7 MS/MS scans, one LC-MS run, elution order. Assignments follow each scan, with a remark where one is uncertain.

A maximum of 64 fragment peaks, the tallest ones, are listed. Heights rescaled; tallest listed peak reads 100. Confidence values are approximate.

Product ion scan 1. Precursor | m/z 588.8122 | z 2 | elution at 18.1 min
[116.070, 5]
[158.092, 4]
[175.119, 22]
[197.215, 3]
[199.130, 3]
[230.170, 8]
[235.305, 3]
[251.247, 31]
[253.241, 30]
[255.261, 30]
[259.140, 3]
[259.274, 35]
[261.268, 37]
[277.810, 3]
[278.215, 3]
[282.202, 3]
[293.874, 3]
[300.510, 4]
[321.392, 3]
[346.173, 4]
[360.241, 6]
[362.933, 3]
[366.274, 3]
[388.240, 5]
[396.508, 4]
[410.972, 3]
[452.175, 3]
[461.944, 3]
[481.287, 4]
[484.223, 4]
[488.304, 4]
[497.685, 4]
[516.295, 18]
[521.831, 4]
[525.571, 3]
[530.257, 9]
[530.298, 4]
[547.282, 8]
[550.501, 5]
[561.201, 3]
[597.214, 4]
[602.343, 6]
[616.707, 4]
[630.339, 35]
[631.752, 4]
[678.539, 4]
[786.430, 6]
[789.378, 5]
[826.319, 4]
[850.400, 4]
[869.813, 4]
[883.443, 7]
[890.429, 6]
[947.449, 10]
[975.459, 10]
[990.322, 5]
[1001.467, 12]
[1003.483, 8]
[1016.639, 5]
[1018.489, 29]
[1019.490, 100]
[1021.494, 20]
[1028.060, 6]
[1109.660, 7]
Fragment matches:
* 175.119 = y(1)
* 547.282 = y(5)
* 789.378 = y(7)
* 890.429 = y(8)
* 388.240 = b(2)
* 516.295 = b(3)
* 630.339 = b(4)
* 158.092 = y(1)-NH3
* 259.140 = y(2)-NH3
* 346.173 = y(3)-NH3
* 530.257 = y(5)-NH3
* 883.443 = b(7)-H2O
* 360.241 = a(2)
* 488.304 = a(3)
* 602.343 = a(4)
* 230.170 = tag ion
Candidate: [TMT6plex]-GTQNPSSTR (more likely than not)

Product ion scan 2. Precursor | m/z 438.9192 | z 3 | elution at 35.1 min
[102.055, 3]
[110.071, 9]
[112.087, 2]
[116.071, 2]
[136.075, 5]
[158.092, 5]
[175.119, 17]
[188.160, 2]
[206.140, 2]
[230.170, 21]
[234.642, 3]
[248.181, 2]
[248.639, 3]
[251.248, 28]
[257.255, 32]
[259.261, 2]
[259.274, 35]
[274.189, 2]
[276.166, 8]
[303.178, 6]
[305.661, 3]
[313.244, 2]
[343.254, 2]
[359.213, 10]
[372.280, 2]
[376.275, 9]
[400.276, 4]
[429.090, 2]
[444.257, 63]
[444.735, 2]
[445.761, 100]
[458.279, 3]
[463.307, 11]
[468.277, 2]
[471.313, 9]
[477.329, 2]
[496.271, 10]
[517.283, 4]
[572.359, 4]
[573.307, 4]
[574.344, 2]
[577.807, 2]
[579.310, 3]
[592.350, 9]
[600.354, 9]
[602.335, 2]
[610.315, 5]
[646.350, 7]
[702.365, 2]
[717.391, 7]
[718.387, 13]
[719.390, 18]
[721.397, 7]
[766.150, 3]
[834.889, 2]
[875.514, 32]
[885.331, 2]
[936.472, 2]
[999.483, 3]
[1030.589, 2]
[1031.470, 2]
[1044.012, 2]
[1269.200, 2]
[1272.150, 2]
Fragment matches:
* 376.275 = y(1)
* 463.307 = y(2)
* 592.350 = y(3)
* 359.213 = b(1)
* 496.271 = b(2)
* 248.639 = b(2)(2+)
* 610.315 = b(3)
* 305.661 = b(3)(2+)
* 574.344 = y(3)-H2O
* 468.277 = a(2)
* 102.055 = imm(E)
* 110.071 = imm(H)
* 230.170 = tag ion
Candidate: [TMT6plex]-EHNIESK[TMT6plex] (more likely than not)

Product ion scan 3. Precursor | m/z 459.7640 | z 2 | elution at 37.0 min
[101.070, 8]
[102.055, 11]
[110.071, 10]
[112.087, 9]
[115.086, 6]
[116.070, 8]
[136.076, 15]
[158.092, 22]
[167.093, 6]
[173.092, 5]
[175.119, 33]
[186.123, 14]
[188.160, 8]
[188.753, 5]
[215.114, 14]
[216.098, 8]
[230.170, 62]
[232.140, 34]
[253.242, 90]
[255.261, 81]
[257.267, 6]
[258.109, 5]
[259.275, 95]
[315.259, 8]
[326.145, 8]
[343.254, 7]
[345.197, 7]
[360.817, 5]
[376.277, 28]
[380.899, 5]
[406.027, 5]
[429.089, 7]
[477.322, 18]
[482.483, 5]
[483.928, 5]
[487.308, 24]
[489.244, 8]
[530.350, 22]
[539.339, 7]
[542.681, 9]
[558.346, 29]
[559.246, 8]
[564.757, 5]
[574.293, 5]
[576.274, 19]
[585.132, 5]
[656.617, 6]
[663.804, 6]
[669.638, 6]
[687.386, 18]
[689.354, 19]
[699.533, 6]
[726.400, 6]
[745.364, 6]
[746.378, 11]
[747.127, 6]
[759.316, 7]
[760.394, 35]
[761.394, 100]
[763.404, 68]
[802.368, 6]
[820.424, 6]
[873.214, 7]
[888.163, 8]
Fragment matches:
* 175.119 = y(1)
* 232.140 = y(2)
* 489.244 = y(5)
* 576.274 = y(6)
* 343.254 = b(1)
* 487.308 = b(3)
* 558.346 = b(4)
* 687.386 = b(5)
* 158.092 = y(1)-NH3
* 215.114 = y(2)-NH3
* 559.246 = y(6)-NH3
* 726.400 = b(6)-H2O
* 315.259 = a(1)
* 530.350 = a(4)
* 216.098 = SGA internal
* 258.109 = GAE internal
* 102.055 = imm(E)
* 112.087 = imm(R-NH3)
* 230.170 = tag ion
Candidate: [TMT6plex]-LSGAEGR (highly likely)
Modified residues: a TMT 6/10/11-plex tag on the N-terminus
Formula: C35[13C]4H68N11[15N]O13
Mass error: +0.1 ppm
Backbone bonds with an ion: 6 of 6
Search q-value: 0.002
Organism: Mytilus galloprovincialis

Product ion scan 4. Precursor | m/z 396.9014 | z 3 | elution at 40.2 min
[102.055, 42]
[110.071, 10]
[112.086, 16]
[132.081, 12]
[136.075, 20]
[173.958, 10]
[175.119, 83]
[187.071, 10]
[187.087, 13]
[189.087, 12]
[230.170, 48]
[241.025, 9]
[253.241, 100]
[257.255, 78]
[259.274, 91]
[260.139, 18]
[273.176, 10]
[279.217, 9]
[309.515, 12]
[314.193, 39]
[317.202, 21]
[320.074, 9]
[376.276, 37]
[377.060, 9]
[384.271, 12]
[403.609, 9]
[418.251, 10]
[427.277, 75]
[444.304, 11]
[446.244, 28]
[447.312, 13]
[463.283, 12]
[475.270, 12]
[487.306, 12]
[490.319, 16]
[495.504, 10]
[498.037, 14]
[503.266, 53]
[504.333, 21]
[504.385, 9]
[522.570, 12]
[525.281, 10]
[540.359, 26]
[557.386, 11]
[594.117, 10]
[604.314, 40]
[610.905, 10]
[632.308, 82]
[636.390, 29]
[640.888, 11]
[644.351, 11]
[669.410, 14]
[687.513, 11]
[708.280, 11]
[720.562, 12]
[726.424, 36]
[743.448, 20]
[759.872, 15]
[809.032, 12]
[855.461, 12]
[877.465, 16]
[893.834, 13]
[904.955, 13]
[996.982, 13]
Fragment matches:
* 175.119 = y(1)
* 444.304 = y(3)
* 557.386 = y(4)
* 743.448 = y(6)
* 317.202 = b(1)
* 446.244 = b(2)
* 503.266 = b(3)
* 632.308 = b(4)
* 314.193 = y(2)-NH3
* 427.277 = y(3)-NH3
* 540.359 = y(4)-NH3
* 669.410 = y(5)-NH3
* 726.424 = y(6)-NH3
* 855.461 = y(7)-NH3
* 418.251 = a(2)
* 475.270 = a(3)
* 604.314 = a(4)
* 102.055 = imm(E)
* 112.086 = imm(R-NH3)
* 230.170 = tag ion
Candidate: [TMT6plex]-SEGEIIRR (highly likely)
Modified residues: a TMT 6/10/11-plex tag on the N-terminus
Formula: C47[13C]4H90N15[15N]O16
Mass error: -0.1 ppm
Backbone bonds with an ion: 6 of 7
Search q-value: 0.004
Organism: Mytilus galloprovincialis

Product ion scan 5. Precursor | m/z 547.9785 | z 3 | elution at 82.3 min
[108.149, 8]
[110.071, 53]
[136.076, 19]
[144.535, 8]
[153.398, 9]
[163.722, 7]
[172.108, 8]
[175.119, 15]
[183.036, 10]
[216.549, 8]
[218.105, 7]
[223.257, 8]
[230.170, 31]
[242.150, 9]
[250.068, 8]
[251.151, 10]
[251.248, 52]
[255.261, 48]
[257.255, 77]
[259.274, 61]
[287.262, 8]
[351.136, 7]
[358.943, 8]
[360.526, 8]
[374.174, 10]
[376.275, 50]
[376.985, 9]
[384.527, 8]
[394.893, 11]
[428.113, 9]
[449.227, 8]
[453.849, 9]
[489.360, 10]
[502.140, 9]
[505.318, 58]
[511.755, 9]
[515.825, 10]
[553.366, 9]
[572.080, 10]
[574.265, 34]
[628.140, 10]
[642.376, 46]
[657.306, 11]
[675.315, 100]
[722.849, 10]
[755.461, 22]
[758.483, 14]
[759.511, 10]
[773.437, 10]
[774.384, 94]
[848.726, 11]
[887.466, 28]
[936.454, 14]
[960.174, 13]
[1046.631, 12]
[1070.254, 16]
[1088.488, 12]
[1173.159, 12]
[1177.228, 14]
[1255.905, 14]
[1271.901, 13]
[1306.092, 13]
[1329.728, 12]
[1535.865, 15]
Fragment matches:
* 376.275 = y(1)
* 505.318 = y(2)
* 642.376 = y(3)
* 755.461 = y(4)
* 574.265 = b(3)
* 675.315 = b(4)
* 774.384 = b(5)
* 887.466 = b(6)
* 657.306 = b(4)-H2O
* 110.071 = imm(H)
* 230.170 = tag ion
Candidate: [TMT6plex]-NDDTVILHEK[TMT6plex] (almost certain)
Modified residues: a TMT 6/10/11-plex tag on the N-terminus and a TMT 6/10/11-plex tag on K10
Formula: C66[13C]8H122N16[15N]2O23
Mass error: -0.2 ppm
Backbone bonds with an ion: 7 of 9
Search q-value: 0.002
Organism: Mytilus galloprovincialis

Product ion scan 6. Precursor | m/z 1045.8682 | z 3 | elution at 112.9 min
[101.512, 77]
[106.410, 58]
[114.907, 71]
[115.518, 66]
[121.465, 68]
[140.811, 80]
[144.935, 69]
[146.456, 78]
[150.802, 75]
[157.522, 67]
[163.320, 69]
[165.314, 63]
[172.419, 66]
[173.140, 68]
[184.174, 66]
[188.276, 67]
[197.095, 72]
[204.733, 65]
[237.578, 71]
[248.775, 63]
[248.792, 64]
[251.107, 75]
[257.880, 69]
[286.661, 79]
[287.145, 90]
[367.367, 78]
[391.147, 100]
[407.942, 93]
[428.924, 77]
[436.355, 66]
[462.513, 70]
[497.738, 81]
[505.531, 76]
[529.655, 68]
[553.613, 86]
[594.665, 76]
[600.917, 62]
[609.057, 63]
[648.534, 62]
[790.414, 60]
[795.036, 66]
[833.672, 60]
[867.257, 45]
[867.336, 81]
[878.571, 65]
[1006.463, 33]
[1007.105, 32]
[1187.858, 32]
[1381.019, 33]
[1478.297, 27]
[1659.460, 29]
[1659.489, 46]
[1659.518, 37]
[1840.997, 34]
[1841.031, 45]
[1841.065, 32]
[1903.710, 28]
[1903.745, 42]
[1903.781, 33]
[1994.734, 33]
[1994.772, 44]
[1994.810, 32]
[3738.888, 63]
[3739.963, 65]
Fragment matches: no assignments
Candidate: unidentified

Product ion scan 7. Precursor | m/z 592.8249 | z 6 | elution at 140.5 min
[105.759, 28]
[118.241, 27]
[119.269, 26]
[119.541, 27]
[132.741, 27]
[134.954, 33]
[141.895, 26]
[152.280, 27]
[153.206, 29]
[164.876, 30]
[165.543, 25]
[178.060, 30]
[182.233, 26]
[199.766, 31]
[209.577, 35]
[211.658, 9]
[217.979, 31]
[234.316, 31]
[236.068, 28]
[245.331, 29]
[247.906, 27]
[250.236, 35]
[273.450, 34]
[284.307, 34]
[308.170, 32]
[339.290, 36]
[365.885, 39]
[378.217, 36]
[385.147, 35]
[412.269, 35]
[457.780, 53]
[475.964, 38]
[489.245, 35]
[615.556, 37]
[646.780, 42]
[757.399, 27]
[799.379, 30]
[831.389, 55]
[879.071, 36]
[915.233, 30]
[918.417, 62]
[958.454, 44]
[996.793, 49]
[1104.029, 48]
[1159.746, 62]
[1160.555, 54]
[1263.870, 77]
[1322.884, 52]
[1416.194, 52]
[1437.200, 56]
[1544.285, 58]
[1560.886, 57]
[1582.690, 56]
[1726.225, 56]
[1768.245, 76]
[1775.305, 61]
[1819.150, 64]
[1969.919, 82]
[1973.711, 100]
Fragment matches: no assignments
Candidate: unknown

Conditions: Source organism: Mytilus galloprovincialis. Mediterranean mussels were exposed for 7 and 28 days to seawater (control), an acetone solvent control, or 10 µg/L of the flame retardant TDCPP, and their gill proteomes were compared. Gill protein pools from the six treatments were labelled with TMT 6-plex, with one pool per treatment in each of three multiplexed experiments. Each experiment was split into eight high-pH reversed-phase fractions. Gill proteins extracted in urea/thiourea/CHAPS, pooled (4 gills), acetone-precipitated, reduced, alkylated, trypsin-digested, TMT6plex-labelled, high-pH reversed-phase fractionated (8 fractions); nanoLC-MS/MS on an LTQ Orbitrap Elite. Conditions of this sample: run type: fraction series; material: gills; mixed conditions: control, solvent control (acetone) and TDCPP 10 µg/L at 7 and 28 days; extract: high pH reversed-phase peptide fraction; fraction: fraction 2. The protein sample was treated with trypsin for digestion. Note that the instrument was LTQ Orbitrap Elite.